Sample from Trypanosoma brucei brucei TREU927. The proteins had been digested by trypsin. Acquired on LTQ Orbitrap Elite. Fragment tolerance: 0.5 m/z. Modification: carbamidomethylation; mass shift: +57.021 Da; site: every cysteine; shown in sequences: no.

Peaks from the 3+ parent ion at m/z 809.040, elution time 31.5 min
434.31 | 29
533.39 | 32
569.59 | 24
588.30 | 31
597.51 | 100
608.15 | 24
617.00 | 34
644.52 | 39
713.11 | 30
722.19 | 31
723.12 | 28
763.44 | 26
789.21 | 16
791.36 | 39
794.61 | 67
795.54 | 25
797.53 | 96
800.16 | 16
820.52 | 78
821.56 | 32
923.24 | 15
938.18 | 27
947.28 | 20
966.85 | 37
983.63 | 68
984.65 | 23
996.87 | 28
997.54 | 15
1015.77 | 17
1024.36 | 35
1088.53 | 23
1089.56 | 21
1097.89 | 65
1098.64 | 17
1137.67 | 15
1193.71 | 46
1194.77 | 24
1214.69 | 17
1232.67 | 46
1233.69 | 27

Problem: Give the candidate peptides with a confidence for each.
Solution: CAFDSTTHGPGTPLYGTEVGTTR
Match confidence: confident, 99%
Alternatives: none

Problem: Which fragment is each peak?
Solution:
  434.31 y4
  533.39 y5
  597.51 y11++
  617.00 b12++
  713.11 b14-H2O++
  722.19 b14++
  763.44 y7
  794.61 b15-H2O++
  820.52 y8
  821.56 y8 isotope
  923.24 y18++
  938.18 b18-H2O++
  947.28 b18++
  966.85 y19++
  983.63 y9
  984.65 y9 isotope
  996.87 b19++
  1024.36 y20++
  1097.89 y21++
  1193.71 y11
  1194.77 y11 isotope
  1232.67 b12
  1233.69 b12 isotope